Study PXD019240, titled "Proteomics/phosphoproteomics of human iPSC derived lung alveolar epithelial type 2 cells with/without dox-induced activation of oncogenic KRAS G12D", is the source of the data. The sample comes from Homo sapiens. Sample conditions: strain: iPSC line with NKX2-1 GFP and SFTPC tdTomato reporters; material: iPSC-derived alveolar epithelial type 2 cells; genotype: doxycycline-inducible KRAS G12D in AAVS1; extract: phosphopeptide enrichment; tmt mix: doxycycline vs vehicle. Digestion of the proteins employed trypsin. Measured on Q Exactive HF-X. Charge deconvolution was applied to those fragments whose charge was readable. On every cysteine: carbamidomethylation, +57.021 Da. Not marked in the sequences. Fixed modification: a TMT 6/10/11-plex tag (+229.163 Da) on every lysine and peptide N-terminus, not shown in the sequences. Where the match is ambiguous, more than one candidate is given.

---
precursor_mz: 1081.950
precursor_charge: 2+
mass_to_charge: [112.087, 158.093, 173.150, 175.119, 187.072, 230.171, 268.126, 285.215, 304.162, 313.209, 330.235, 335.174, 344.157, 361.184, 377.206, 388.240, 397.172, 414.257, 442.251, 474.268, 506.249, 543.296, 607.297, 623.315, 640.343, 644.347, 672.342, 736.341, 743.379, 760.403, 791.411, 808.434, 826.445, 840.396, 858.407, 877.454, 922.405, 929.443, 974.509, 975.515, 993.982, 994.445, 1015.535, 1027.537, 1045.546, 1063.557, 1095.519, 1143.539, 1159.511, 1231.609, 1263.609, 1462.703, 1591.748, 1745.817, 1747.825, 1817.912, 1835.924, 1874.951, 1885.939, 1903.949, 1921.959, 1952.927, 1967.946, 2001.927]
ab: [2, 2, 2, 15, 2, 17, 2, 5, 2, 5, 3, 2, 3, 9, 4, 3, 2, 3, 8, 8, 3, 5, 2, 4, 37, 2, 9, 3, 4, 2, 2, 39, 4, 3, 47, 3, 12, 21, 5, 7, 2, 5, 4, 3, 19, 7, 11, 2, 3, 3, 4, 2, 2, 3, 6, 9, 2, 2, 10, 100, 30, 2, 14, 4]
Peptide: M[Oxidation]ETEADAPS[Phospho]PAPS[Phospho]LGER 0.99
Molecular formula: C80[13C]4H138N21[15N]O38P2S; Monoisotopic mass: 2161.8843 Da; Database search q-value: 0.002; Precursor neutral mass: 2161.885 Da; Stretches of unproven order: A5-D6, A7-S13
Peaks accounted for:
112.087  imm. R-17
158.093  y1-17
175.119  y1
230.171  tag ion
304.162  y2
344.157  y3-17
361.184  y3
377.206  b1
442.251  b2-64
474.268  y4
506.249  b2
543.296  b3-64
607.297  b3
640.343  y6-98
672.342  b4-64
736.341  b4
743.379  b5-64
808.434  y8-98
858.407  b6-64
922.405  b6
929.443  b7-64
1159.511  b9-98